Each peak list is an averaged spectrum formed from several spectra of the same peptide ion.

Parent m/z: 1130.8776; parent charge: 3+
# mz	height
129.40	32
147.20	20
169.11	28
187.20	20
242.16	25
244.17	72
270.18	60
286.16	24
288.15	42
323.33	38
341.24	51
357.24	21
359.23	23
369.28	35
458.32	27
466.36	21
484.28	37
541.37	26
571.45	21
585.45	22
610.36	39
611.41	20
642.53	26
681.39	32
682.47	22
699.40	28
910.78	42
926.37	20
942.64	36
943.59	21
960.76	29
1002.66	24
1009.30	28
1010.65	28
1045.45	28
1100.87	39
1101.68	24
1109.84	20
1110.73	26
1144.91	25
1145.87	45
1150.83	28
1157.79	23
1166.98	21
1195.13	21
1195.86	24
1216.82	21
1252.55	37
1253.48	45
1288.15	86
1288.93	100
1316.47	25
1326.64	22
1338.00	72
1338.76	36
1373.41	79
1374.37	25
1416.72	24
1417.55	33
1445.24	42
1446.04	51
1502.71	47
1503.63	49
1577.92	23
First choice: EGTVDGSAVADVAEAVVHQ[+0.9840]EVSTEHDDALTLPK (confidence 99%)
Formula: C143H228N38O57
Cleavages seen: 23 of 32
Peak labels: 147.20 y1, 169.11 b2-H2O, 187.20 b2, 244.17 y2, 270.18 b3-H2O, 286.16 y5++, 288.15 b3, 357.24 y3, 359.23 a4 or b8++, 458.32 y4, 484.28 b5-H2O, 541.37 b6-H2O, 571.45 y5, 642.53 y6, 699.40 b8-H2O, 910.78 y16++, 960.76 y17++, 1009.30 y9, 1045.45 y19++, 1109.84 y20++, 1145.87 y21++, 1195.13 y22++, 1252.55 y23++, 1288.15 y24++, 1326.64 y12, 1338.00 y25++, 1373.41 y26++, 1416.72 y27++, 1445.24 y28++, 1502.71 y29++

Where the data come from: Source organism: Zea mays. Spectra were acquired by HCD fragmentation. Fragment tolerance: 0.5 m/z.